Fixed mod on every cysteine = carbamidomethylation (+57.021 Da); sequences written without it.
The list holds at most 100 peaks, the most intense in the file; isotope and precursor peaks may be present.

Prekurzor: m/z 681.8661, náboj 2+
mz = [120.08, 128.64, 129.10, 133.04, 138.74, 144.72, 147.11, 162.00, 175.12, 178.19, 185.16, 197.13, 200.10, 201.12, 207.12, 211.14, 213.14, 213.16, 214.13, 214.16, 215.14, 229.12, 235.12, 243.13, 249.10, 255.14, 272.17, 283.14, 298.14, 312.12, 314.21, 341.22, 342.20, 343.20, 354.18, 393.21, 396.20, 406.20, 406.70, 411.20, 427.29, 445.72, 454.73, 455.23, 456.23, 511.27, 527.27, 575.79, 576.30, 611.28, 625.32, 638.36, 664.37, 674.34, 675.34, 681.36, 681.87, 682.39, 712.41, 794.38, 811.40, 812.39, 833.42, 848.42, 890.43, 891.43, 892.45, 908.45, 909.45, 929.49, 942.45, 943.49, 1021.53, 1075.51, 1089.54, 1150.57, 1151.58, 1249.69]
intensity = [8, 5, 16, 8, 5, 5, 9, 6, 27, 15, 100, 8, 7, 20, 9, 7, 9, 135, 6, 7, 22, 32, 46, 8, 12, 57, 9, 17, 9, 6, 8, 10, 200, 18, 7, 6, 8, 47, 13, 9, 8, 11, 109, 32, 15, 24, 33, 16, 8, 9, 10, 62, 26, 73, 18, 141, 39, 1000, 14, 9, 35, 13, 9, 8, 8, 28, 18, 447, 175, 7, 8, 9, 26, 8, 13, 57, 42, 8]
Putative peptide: IVEIPHFASHGR
Assignment confidence: 99%
Other possibilities: none
Modifications: none; Chemical formula: C62H95N19O16; Cleavages seen: 8 of 11; Observed mass: 1361.718 Da
Matched peaks: 120.08 [immonium F] | 175.12 [y1+] | 185.16 [a2+] | 201.12 [int VE-CO] | 207.12 [int PH-CO] | 211.14 [int IP] | 213.16 [b2+] | 214.16 [b2+ isotope] | 215.14 [int EI-CO] | 229.12 [int VE] | 235.12 [int PH] | 243.13 [int EI] | 314.21 [a3+] | 342.20 [b3+] | 343.20 [b3+ isotope] | 406.20 [y7++] | 406.70 [y7++ isotope] | 445.72 [y8-H2O++] | 454.73 [y8++] | 455.23 [y8++ isotope] | 511.27 [y9++] | 527.27 [y5+] | 575.79 [y10++] | 576.30 [y10++ isotope] | 625.32 [y11++] | 674.34 [y6+] | 675.34 [y6+ isotope] | 681.87 [precursor++] | 794.38 [y7-NH3+] | 811.40 [y7+] | 890.43 [y8-H2O+] | 908.45 [y8+] | 909.45 [y8+ isotope] | 1021.53 [y9+] | 1150.57 [y10+] | 1151.58 [y10+ isotope]

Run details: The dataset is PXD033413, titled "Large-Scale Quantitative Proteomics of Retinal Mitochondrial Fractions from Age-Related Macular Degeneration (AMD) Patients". Organism of origin: Homo sapiens. Conditions of this sample: material: retinal pigment epithelium, organelle-enriched fraction; clinical group: early AMD (Minnesota Grading System stage 2). Protein cleavage by trypsin. Measurements were performed with Orbitrap Fusion Lumos as the instrument.